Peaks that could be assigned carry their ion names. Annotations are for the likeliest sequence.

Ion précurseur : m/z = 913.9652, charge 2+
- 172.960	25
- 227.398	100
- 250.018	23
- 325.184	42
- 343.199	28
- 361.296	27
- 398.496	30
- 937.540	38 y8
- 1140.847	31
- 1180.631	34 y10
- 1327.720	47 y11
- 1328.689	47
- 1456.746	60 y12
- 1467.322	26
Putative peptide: EAGIEFDQAYTSVLKR
How sure: very likely
Not ruled out: none found
PTMs: none
Chemical formula: C81H127N21O27
Monoisotopic mass: 1825.9210 Da
Error: -2.8 ppm
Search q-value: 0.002
From protein: 2,3-bisphosphoglycerate-dependent phosphoglycerate mutase (gpmA, Q04JB4)
Taxon: Streptococcus pneumoniae
Measured neutral mass: 1825.916 Da

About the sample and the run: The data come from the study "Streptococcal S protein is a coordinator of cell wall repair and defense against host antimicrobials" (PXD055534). Sampled organism(s): Streptococcus pneumoniae D39. Proteolysis was carried out with trypsin. The spectra were recorded on Orbitrap Exploris 480.